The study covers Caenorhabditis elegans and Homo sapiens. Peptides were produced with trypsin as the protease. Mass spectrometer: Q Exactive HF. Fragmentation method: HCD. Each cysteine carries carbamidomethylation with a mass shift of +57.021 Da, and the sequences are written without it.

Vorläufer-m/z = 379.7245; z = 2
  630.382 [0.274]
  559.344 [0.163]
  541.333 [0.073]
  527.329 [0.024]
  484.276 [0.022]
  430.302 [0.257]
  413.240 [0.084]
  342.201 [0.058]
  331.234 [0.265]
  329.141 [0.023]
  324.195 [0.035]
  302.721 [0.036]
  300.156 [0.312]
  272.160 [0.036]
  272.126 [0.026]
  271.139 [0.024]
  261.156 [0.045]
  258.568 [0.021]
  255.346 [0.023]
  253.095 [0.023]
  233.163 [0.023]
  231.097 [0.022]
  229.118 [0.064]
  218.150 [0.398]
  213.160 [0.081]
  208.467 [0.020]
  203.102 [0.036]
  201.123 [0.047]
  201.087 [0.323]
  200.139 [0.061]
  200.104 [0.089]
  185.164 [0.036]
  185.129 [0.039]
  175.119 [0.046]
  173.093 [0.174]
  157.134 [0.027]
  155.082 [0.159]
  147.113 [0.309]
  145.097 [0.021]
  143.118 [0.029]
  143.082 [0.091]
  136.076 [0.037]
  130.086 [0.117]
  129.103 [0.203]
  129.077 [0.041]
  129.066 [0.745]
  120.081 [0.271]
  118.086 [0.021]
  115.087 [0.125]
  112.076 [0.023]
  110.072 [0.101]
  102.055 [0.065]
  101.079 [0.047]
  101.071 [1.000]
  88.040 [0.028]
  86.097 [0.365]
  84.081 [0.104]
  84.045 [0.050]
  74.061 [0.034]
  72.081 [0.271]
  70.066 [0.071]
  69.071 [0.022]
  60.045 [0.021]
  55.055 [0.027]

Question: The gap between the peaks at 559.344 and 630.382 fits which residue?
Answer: The spacing of 71.038 matches alanine (A), whose residue mass is 71.037.

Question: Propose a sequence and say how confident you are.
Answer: GAAEVLAK (confidence 99%)

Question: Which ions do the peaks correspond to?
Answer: 72.081 imm V, 84.045 imm E-H2O, 84.081 imm K-NH3, 86.097 imm L/I, 101.071 a2, 102.055 imm E, 115.087 int. AA-CO, 129.066 b2, 129.103 y1-H2O, 130.086 y1-NH3, 143.082 int. AA, 147.113 y1, 157.134 int. LA-CO, 173.093 int. AE-CO, 185.129 int. LA, 185.164 int. VL-CO, 200.104 b3, 200.139 y2-H2O, 201.087 int. AE, 201.123 y2-NH3, 213.160 int. VL, 218.150 y2, 229.118 int. EV, 272.126 int. AAE, 300.156 int. AEV, 331.234 y3, 342.201 int. EVL, 413.240 int. AEVL, 430.302 y4, 541.333 y5-H2O, 559.344 y5, 630.382 y6

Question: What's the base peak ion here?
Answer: The peak at m/z 101.071 comes from a2, that is, the first 2 residues (GA), charge 1+, minus CO.

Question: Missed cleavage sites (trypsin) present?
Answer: There are none.